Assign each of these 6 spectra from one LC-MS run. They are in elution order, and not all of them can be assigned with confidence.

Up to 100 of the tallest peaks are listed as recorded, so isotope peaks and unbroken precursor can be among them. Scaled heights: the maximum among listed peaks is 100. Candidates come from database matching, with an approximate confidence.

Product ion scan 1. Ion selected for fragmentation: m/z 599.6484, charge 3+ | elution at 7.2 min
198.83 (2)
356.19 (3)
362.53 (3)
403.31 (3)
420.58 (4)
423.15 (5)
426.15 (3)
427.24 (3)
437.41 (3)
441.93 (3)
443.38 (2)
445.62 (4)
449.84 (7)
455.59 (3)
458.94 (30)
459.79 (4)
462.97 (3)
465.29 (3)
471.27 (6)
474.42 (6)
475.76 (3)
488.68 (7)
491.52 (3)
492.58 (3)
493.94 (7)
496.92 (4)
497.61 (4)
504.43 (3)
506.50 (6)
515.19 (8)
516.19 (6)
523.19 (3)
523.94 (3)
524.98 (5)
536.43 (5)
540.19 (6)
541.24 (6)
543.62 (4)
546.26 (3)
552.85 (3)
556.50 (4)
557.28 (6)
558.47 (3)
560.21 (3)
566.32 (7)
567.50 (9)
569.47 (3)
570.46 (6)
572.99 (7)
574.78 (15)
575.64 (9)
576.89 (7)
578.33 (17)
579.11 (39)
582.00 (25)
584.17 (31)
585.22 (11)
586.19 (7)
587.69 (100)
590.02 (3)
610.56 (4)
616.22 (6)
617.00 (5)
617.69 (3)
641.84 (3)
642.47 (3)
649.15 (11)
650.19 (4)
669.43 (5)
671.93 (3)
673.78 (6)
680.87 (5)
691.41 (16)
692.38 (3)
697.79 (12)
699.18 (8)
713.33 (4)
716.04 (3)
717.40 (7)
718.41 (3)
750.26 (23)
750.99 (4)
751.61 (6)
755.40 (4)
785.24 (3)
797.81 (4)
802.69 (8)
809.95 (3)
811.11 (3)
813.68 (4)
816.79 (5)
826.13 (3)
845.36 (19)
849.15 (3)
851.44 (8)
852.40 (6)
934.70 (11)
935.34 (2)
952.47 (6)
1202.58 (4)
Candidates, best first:
* TGEKVTTKTTTASAS[Formyl]SAK	0.40
* TGEKVTTKTTTASASS[Formyl]AK	0.35
* TGEKVTTKTTTAS[Formyl]ASSAK	0.15
From protein: Extracellular protein,gamma-D-glutamate-meso-diaminopimelate muropeptidase (lp_3421, F9UUA0) | Species: Lactiplantibacillus plantarum
Matched peaks (top candidate): 750.26 = y8, 845.36 = b8, 578.33 = y6, 691.41 = y14(2+), 574.78 = b11(2+), 649.15 = y7, 699.18 = b7-18, 851.44 = y9, 717.40 = b7, 952.47 = y10, 616.22 = b6, 852.40 = y9+i, 650.19 = y7+i, 718.41 = b7+i

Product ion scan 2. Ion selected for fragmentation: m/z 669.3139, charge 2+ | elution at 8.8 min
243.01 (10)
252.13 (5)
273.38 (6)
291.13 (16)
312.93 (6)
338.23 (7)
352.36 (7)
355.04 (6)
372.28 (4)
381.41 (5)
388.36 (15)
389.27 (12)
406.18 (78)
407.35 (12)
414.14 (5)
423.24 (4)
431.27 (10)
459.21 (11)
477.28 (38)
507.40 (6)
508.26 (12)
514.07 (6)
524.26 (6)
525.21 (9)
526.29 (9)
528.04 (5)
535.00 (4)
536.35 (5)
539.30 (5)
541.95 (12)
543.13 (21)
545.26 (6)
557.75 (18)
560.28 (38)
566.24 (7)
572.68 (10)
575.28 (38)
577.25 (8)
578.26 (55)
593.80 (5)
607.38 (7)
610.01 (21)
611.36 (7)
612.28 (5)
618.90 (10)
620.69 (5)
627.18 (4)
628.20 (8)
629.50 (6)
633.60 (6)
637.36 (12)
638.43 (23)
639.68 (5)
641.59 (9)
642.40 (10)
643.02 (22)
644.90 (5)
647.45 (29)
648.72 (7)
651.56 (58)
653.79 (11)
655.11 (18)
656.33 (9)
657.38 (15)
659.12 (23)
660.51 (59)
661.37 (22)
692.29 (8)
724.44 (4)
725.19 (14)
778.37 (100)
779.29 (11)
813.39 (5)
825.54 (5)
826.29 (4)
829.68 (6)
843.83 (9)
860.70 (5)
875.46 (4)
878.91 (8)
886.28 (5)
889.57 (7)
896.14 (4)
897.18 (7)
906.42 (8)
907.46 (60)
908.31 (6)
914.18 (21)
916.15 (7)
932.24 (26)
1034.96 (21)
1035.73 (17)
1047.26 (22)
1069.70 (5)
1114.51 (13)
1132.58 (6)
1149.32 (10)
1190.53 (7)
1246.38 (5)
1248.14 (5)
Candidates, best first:
* TSNQEISTAN[Deamidated]GSK	0.99
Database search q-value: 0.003 | From protein: Mannose-specific adhesin, LPXTG-motif cell wall anchor (msa, F9UN23) | Species: Lactiplantibacillus plantarum
Matched peaks: 778.37 = y8, 406.18 = y4, 907.46 = y9, 660.51 = precursor-18(2+), 578.26 = y6, 560.28 = b5, 575.28 = y11(2+), 477.28 = y5, 932.24 = b9, 1047.26 = b10, 543.13 = b5-17, 291.13 = y3, 407.35 = y4+i, 459.21 = y5-18, 779.29 = y8+i, 1149.32 = y11, 431.27 = b4, 618.90 = y12(2+), 908.31 = y9+i, 1132.58 = y11-17, 414.14 = b4-17

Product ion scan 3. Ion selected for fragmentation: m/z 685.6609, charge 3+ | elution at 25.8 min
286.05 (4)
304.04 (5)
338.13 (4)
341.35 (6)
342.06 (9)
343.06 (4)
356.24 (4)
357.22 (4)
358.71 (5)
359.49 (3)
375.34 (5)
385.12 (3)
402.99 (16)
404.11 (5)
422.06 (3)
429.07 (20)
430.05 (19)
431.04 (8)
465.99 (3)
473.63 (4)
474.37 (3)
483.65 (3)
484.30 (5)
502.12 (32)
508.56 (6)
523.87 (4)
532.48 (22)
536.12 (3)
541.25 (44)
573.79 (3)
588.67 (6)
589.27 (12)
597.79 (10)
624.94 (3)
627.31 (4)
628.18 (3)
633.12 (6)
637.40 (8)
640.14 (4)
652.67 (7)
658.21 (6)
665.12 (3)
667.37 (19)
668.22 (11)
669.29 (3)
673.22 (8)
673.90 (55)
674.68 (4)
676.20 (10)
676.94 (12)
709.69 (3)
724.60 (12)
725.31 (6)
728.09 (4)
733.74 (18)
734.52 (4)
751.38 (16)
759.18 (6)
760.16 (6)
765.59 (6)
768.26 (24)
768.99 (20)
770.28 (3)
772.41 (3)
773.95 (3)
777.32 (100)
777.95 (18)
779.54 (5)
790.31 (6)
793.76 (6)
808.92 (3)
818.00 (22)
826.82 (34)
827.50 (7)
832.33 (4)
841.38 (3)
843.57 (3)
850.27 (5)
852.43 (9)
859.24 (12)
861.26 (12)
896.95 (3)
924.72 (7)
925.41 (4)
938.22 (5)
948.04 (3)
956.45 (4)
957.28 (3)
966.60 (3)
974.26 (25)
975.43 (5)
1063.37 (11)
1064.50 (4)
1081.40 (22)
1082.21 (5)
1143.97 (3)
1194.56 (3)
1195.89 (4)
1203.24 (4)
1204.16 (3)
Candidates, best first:
* STDVVSSNALN[Deamidated]NTNEGLYR	0.90
* STDVVSSNALNN[Deamidated]TNEGLYR	0.05
From protein: Oligopeptide ABC transporter, substrate binding protein (oppA, F9UN51) | Species: Lactiplantibacillus plantarum
Matched peaks (top candidate): 777.32 = y14(2+), 541.25 = y9(2+), 826.82 = y15(2+), 502.12 = b5, 974.26 = b10, 768.26 = y14-18(2+), 818.00 = y15-18(2+), 1081.40 = y9, 733.74 = y13(2+), 751.38 = y6, 402.99 = b4, 861.26 = b9, 859.24 = b17(2+), 1063.37 = y9-18, 676.20 = b7, 597.79 = y10(2+), 852.43 = y7, 637.40 = y5, 790.31 = b8, 658.21 = b7-18, 1082.21 = y9+i, 404.11 = b4+i, 304.04 = b3, 975.43 = b10+i, 338.13 = y2, 1064.50 = y9-18+i, 1194.56 = y10

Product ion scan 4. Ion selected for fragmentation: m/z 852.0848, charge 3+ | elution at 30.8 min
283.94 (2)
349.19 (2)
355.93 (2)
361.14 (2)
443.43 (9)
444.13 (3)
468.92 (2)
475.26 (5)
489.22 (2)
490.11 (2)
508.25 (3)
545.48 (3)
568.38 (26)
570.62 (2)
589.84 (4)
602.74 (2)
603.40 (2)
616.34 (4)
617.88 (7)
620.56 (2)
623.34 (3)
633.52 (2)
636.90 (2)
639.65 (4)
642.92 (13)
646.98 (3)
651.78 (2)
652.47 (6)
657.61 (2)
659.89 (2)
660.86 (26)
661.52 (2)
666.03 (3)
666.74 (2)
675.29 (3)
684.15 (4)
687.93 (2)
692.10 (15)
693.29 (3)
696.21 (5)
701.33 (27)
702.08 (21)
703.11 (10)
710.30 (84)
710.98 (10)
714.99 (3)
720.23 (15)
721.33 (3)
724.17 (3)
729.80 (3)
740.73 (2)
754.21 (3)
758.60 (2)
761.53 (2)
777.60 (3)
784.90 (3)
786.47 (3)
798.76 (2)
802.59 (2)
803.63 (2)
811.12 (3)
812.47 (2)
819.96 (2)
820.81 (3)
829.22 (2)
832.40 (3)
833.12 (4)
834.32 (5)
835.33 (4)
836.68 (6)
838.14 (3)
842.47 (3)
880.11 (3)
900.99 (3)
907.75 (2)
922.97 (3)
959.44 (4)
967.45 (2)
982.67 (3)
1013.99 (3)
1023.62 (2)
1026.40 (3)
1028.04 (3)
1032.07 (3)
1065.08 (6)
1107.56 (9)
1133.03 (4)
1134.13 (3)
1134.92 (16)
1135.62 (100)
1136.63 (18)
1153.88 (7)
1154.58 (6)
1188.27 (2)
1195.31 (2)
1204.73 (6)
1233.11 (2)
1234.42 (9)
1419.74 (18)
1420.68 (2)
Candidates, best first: none found

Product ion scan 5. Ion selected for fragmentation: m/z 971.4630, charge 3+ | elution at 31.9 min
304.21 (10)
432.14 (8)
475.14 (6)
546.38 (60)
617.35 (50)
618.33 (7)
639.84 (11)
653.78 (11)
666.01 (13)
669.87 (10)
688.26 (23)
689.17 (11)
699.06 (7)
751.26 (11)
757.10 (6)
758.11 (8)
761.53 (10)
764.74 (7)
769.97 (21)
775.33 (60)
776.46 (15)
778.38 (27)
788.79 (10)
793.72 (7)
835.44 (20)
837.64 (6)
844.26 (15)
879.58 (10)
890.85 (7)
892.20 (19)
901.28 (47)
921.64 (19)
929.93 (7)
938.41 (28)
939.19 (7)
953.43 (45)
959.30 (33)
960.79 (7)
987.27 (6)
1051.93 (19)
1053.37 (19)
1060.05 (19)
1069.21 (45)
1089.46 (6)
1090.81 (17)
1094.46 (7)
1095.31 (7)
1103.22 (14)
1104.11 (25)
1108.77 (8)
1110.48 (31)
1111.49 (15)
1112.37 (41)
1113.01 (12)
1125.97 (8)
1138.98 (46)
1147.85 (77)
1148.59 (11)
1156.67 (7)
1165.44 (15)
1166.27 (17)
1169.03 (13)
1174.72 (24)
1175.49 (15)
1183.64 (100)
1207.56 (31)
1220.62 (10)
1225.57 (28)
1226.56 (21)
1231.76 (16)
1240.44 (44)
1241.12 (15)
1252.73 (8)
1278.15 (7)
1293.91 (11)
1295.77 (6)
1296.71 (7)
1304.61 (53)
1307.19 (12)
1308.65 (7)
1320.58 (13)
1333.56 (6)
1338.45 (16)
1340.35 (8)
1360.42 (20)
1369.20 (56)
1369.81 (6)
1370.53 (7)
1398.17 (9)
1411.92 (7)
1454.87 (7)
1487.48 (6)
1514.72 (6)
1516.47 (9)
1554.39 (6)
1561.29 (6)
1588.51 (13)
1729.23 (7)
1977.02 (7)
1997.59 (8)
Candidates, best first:
* NGQYIGKYQ[Deamidated]LSASYLN[Deamidated]GDYSAANQER	0.45
* NGQYIGKYQ[Deamidated]LSASYLNGDYSAANQER with an M+1 precursor	0.30
* N[Deamidated]GQYIGKYQLSASYLN[Deamidated]GDYSAANQER	0.20
From protein: Extracellular transglycosylase (lp_0304, F9UTQ8) | Species: Lactiplantibacillus plantarum
Matched peaks (top candidate): 775.33 = y7, 546.38 = y4, 617.35 = y5, 1069.21 = b19(2+), 1110.48 = y10, 938.41 = y8, 1225.57 = y11 or y22(2+), 1104.11 = b20-18(2+), 688.26 = y6, 835.44 = b15-18(2+), 921.64 = b17-18(2+) or y17-18(2+), 1053.37 = y9 or b9, 1338.45 = y12, 776.46 = y7+i, 844.26 = b15(2+), 1241.12 = b23(2+), 1111.49 = y10+i, 1320.58 = y12-18, 1169.03 = y21(2+), 1588.51 = y14, 1307.19 = y23(2+), 1113.01 = b20(2+), 1148.59 = b21(2+) or b10-18, 751.26 = y13(2+), 689.17 = y6+i, 761.53 = b7, 304.21 = y2, 669.87 = y12(2+), 432.14 = y3, 618.33 = y5+i, 1411.92 = b13, 1369.81 = b25(2+)

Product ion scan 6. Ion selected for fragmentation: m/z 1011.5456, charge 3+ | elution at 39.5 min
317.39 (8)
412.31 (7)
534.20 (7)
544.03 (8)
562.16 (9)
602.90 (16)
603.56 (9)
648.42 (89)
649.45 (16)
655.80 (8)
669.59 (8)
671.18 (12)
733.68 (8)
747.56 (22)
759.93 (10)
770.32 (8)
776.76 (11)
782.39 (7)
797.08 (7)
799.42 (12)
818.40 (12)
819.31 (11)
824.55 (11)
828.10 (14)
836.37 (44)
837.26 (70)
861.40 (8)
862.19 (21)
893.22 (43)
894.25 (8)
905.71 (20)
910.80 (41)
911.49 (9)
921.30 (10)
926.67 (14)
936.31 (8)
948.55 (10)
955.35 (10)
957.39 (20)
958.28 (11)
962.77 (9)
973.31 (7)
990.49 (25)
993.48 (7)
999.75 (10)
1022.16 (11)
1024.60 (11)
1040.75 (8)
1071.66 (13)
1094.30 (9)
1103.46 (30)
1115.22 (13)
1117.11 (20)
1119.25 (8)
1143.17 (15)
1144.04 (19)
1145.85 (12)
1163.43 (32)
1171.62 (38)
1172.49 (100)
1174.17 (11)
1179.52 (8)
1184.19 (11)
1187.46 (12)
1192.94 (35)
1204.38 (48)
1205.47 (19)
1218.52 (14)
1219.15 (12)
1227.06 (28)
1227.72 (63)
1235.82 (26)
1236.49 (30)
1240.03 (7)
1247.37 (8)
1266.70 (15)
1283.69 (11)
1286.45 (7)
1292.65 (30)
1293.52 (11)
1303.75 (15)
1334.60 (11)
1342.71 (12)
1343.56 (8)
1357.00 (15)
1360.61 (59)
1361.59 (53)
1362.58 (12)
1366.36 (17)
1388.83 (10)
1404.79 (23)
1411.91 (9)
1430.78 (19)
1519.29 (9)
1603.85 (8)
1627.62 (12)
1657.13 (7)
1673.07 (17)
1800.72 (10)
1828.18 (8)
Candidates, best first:
* ATEFIQGGWEKLPGLTVTNQNVPFKTR with an M+1 precursor	0.45
Matched peaks: 648.42 = y5, 1360.61 = b12, 1361.59 = b12+i, 1204.38 = y10, 836.37 = y15(2+), 893.22 = y16(2+), 910.80 = y24(3+), 1171.62 = y21(2+), 1192.94 = b22(2+), 1292.65 = y23(2+), 1103.46 = y9, 1235.82 = y22(2+), 990.49 = b9, 1404.79 = y12, 747.56 = y6, 957.39 = y17(2+), 905.71 = b17-18(2+), 1205.47 = y10+i, 602.90 = y10(2+), 649.45 = y5+i, 1143.17 = y20(2+) or b21(2+), 1303.75 = y11, 1342.71 = b12-18, 562.16 = b5, 1343.56 = b12-18+i, 861.40 = y7, 1828.18 = b17

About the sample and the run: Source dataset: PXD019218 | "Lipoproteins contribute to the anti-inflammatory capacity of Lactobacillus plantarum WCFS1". The sample was taken from Lactiplantibacillus plantarum WCFS1. Lactobacillus plantarum WCFS1 wild type and its lgt (prolipoprotein diacylglyceryl transferase) deletion mutant were compared by proteomics of culture supernatant proteins. The aim was to see how loss of lipoprotein acylation changes the secreted proteins, including release of lipoproteins. The sample: strain: WCFS1; material: culture supernatant proteins; medium: chemically defined medium; extract: TCA precipitation, SDS-PAGE gel slices; genotype: lgt deletion mutant; fraction: gel slice 1. Protease for the digest: trypsin. Measured on LTQ Orbitrap (CID). Expect fragment mass errors of up to 0.5 m/z.